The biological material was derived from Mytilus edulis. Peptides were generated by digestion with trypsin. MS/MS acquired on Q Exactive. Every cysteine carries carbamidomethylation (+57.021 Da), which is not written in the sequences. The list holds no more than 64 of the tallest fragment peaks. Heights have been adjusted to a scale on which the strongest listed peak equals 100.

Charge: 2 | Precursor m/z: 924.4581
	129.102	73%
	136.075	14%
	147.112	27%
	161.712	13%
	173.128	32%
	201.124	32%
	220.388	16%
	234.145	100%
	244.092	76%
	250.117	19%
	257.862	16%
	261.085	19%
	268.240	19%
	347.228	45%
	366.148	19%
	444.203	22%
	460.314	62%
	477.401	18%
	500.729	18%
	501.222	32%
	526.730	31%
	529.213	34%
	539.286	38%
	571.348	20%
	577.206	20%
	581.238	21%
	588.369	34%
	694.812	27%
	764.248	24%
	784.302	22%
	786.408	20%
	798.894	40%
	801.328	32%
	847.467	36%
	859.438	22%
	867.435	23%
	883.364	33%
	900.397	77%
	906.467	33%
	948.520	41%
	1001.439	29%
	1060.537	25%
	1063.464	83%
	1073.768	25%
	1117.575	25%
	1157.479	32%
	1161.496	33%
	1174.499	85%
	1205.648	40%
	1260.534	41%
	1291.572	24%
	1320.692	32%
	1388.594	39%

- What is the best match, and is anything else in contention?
  NYGGHNSAVTCVQLLSK
Reliability: firm, 99%

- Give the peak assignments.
  y2 at 234.15 | b9 at 900.40 | y1-18 at 129.10 | y4 at 460.31 | y3 at 347.23 | b12 at 1260.53 | y8 at 948.52 | y11 at 1205.65 | b15-18^2 at 798.89 | b13 at 1388.59 | y7 at 847.47 | b5 at 529.21 | y5 at 588.37 | b9-17 at 883.36 | internal-VT-28 at 173.13 | internal-VT at 201.12 | b8 at 801.33 | b10^2 at 501.22 | b10 at 1001.44 | b13^2 at 694.81 | y1 at 147.11 | y16^2 at 867.44 | b8-17 at 784.30 | b11^2 at 581.24 | y5-17 at 571.35 | a2 at 250.12 | b2-17 at 261.09 | internal-GGHN at 366.15 | immonium Y at 136.08

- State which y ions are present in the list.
  y1, y2, y3, y4, y5, y7, y8, y11 and y16.